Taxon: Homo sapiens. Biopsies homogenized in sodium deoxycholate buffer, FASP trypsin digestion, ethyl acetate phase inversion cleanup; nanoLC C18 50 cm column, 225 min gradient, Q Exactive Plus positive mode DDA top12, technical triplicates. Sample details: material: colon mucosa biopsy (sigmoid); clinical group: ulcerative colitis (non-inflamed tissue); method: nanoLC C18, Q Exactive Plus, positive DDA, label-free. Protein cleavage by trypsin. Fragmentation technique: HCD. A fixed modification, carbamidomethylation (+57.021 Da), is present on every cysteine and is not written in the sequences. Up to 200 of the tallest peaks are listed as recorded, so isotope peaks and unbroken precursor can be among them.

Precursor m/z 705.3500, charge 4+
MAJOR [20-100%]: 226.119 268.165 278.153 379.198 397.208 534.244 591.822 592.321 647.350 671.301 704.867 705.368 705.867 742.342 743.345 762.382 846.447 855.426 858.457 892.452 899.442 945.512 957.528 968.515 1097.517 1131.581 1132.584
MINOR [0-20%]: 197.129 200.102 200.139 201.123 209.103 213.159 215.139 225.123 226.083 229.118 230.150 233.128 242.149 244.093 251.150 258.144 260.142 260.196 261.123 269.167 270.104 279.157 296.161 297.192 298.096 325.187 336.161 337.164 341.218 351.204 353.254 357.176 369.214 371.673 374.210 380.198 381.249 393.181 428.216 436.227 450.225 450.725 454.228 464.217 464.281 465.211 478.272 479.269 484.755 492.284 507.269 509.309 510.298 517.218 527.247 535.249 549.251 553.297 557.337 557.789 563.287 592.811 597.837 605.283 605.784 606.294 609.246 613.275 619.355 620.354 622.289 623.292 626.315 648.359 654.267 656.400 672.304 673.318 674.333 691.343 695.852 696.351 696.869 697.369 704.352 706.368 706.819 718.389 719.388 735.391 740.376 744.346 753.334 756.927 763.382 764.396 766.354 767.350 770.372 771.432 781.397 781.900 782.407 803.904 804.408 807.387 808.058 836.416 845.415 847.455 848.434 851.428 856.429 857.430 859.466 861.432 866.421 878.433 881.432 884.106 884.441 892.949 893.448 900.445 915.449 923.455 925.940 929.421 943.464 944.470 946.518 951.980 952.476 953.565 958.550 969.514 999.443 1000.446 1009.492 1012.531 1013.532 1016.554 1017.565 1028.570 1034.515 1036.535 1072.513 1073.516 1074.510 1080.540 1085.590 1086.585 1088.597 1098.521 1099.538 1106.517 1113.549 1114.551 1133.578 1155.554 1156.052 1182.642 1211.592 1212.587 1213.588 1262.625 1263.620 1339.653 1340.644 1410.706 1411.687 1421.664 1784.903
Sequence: PAVLQVECHPYLAQNELIAHCQAR with an M+1 precursor
Probability: 80%
Lower-ranked matches: PAVLQ(deam)VECHPYLAQNELIAHCQAR 10%
The extra dalton could be deamidation or an isotope peak.
Source protein: Aldo-keto reductase family 1 member A1 (AKR1A1, P14550); Taxon: Homo sapiens; Measured neutral mass: 2817.371 Da (M+1 peak)
Ion assignments (top candidate):
mz,ion
374.210,y3
534.244,y4
671.301,y5
336.161,y5++
742.342,y6
371.673,y6++
855.426,y7
428.216,y7++
968.515,y8
484.755,y8++
1211.592,y10
606.294,y10++
1339.653,y11
1410.706,y12
762.382,y13++
892.452,y15++
770.372,y19+++
268.165,b3
381.249,b4
509.309,b5
1034.515,b9
1131.581,b10
803.904,b14++
517.218,y4-NH3
654.267,y5-NH3
1080.540,y9-NH3
951.980,y16-H2O++
492.284,b5-NH3
1113.549,b10-H2O
1114.551,b10-NH3
695.852,b12-NH3++
353.254,a4
341.218,VLQ internal
357.176,QVE internal
269.167,b3 iso1
535.249,y4 iso1
672.304,y5 iso1
696.351,b12-NH3++ iso1
743.345,y6 iso1
744.346,y6 iso2
804.408,b14++ iso1
856.429,y7 iso1
857.430,y7 iso2
892.949,y15++ iso1
893.448,y15++ iso2
952.476,y16-H2O++ iso1
969.514,y8 iso1
1132.584,b10 iso1
1133.578,b10 iso2
1212.587,y10 iso1
1213.588,y10 iso2